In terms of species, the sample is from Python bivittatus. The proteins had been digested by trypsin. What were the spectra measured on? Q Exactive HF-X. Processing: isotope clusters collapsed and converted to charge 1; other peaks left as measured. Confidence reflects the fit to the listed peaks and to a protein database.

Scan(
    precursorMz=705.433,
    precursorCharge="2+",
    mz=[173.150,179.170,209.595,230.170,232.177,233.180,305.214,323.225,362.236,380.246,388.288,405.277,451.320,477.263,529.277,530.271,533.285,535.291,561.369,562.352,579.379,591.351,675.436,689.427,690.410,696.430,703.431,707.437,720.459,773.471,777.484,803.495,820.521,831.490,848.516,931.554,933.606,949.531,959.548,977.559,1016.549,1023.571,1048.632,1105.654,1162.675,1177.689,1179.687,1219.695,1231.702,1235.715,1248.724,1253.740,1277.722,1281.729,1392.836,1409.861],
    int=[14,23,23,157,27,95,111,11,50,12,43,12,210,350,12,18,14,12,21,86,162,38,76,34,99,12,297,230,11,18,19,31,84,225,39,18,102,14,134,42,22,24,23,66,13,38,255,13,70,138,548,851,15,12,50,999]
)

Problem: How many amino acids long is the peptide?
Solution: It has 7 residues.

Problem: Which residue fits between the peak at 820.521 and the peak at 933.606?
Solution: Here the gap is 113.085, a match for leucine or isoleucine (L/I) with its residue mass of 113.084.

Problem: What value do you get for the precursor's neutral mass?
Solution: The value is 1408.851 Da, the product of (m/z − 1.00728) and 2.

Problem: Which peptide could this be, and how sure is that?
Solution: [+304.2071]-GDLIQQK[+304.2071]
Match confidence: confident, 99%

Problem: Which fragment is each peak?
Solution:
- 305.214: tag ion
- 362.236: b1
- 451.320: y1
- 477.263: b2
- 561.369: y2-H2O
- 562.352: a3
- 579.379: y2
- 675.436: a4
- 689.427: y3-H2O
- 690.410: y3-NH3
- 696.430: prec-H2O++
- 703.431: b4
- 707.437: y3
- 803.495: y4-NH3
- 820.521: y4
- 831.490: b5
- 931.554: a6
- 933.606: y5
- 959.548: b6
- 1048.632: y6
- 1409.861: prec